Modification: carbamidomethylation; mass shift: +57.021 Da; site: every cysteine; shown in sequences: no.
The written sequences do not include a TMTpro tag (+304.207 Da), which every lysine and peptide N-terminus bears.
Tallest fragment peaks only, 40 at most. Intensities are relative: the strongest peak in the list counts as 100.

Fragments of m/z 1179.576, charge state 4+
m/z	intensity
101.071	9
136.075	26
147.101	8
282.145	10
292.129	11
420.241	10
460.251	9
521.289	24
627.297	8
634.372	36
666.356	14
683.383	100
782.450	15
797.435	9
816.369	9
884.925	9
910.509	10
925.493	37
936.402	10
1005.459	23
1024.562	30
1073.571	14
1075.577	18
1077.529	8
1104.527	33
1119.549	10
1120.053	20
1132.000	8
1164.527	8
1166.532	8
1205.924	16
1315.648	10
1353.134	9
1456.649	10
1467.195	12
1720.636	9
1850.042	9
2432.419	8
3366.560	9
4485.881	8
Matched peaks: y_6 683.383 | y_7 782.450 | y_8 910.509 | y_9 1073.571 | y_30^3+ 1166.532 | b_1 420.241 | b_2 521.289 | b_3 634.372 | b_4 797.435 | b_5 925.493 | b_6 1024.562 | y_6-NH3 666.356 | internal PPS 282.145 | internal YQ 292.129 | Imm-Q 101.071 | Imm-Y 136.075
Putative peptide: DTIYQVPPSY[+79.9663]QNQGIYQVPTGHGTQEQEVYQVPPSVQR (less likely, 35%) or DTIYQVPPSYQNQGIY[+79.9663]QVPTGHGTQEQEVYQVPPSVQR (less likely, 35%) or DTIYQVPPSYQNQGIYQVPTGHGT[+79.9663]QEQEVYQVPPSVQR (less likely, 5%) or DTIYQVPPSYQNQGIYQVPT[+79.9663]GHGTQEQEVYQVPPSVQR (less likely, 5%) or something unlisted (less likely, 20%)
Protein match: Enhancer of filamentation 1 (NEDD9, Q14511)
Measured neutral mass: 4714.275 Da

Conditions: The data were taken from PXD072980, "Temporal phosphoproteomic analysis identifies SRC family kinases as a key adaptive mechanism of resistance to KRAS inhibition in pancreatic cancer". Taxon: Homo sapiens. Experimental condition: strain: SU.86.86; material: pancreatic cancer cells. The digest was prepared with trypsin. Data were collected with HCD fragmentation on Orbitrap Exploris 480.